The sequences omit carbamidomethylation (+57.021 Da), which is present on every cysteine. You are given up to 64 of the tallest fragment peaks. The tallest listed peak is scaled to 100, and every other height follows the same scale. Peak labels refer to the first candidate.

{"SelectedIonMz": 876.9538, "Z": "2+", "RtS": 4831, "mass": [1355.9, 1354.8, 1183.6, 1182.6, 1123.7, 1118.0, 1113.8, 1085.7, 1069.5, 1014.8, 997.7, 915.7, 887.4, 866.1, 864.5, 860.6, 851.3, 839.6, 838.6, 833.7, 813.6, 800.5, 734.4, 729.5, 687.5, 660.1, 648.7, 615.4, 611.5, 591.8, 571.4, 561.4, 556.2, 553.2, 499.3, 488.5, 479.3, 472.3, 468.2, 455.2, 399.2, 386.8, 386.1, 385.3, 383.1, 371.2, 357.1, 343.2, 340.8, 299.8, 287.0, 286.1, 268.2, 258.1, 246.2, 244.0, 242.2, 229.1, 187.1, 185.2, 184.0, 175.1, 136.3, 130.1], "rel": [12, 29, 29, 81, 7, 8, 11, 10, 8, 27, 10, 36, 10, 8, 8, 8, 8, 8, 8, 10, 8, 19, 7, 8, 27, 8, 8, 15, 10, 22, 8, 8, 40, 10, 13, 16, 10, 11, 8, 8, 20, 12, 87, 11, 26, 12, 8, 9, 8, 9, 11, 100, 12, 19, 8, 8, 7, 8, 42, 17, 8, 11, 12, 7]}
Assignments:
y_1	175.1
b_2	187.1
a_3	258.1
b_3-18	268.2
b_3	286.1
a_4	371.2
y_3	386.1
b_4	399.2
y_4	499.3
b_6-18	553.2
y_5	556.2
b_6	571.4
y_11^2+	591.8
y_6	687.5
y_14^2+	734.4
y_7	800.5
b_9	838.6
y_16-18^2+	839.6
y_8	915.7
y_10	1085.7
y_11	1182.6
y_11 13C	1183.6
y_13	1354.8
y_13 13C	1355.9
Putative peptide: GEVIGDPAVDIMGLPNR (99%)
Share of listed intensity explained: 62%
Precursor neutral mass: 1751.893 Da
Stretches of unproven order: G1-E2, G5-D6, A8-V9, P15-N16

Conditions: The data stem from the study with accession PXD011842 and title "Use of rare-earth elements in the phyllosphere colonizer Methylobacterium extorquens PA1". The sample was obtained from Methylorubrum extorquens PA1. Sample details: strain: PA1; material: bacterial cells. The protease used was trypsin. How were the spectra acquired? On Orbitrap Fusion, using HCD. Fragments were measured at unit resolution, so match them within 0.5 m/z.